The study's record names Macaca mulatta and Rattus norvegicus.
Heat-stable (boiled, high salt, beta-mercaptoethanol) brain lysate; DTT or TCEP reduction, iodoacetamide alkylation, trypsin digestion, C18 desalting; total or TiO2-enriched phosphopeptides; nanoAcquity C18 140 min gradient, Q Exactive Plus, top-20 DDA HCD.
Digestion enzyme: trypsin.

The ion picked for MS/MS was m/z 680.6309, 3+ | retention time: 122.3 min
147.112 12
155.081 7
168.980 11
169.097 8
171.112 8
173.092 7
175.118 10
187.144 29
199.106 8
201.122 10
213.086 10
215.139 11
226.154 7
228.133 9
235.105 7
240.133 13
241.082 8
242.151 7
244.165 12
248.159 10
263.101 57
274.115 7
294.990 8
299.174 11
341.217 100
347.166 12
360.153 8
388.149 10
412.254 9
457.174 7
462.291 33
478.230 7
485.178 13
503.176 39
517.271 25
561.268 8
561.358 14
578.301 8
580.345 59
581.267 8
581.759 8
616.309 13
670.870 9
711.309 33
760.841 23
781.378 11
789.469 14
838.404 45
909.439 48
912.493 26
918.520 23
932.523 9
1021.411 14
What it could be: {"QEFDVMEDHAGTYGLGDR": "very high"}
Modifications: none
Formula: C86H126N24O32S
Mass error: +0.9 ppm
Matched intensity: 31%
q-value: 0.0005
Measured neutral mass: 2038.871 Da
Assigned peaks: {"175.12": "y1", "347.17": "y3", "517.27": "y5", "781.38": "y7", "838.40": "y8", "909.44": "y9", "581.27": "y11++", "711.31": "y13++", "760.84": "y14++", "241.08": "b2-NH3", "388.15": "b3-NH3", "503.18": "b4-NH3", "228.13": "internal-GLG"}